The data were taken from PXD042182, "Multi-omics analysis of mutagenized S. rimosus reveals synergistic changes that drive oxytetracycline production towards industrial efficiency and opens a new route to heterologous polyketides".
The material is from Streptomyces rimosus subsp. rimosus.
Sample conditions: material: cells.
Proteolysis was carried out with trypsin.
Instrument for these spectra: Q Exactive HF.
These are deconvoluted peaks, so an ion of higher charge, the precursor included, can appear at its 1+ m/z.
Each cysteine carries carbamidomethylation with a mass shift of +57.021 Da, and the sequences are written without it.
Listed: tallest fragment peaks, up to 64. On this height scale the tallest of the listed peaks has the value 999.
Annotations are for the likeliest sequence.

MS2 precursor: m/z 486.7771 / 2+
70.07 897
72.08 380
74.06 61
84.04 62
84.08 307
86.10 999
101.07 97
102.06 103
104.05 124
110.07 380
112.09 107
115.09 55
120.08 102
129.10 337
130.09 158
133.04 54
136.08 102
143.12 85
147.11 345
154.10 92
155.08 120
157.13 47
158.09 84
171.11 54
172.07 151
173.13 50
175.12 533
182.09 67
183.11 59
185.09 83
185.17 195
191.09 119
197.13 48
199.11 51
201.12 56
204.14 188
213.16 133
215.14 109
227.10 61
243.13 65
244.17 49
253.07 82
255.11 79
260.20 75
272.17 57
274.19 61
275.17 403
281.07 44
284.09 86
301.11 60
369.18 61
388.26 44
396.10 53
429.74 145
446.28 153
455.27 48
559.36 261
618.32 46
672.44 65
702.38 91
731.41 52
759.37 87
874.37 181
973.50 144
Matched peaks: [(175.12, "y1 +R"), (274.19, "y2 +V"), (446.28, "y4 +TA"), (559.36, "y5 +L"), (672.44, "y6 +L"), (172.07, "b2 +GN"), (301.11, "b3 +E"), (158.09, "y1-NH3"), (284.09, "b3-NH3"), (72.08, "immonium V"), (74.06, "immonium T"), (84.04, "immonium E-H2O"), (86.10, "immonium L/I"), (102.06, "immonium E"), (112.09, "immonium R-NH3")]
ID: GNELLTAVR (high)
Molecular formula: C41H73N13O14; Calculated monoisotopic mass: 971.5400 Da; Precursor mass error: -0.4 ppm; Bonds covered: 6 of 8; Neutral mass: 971.540 Da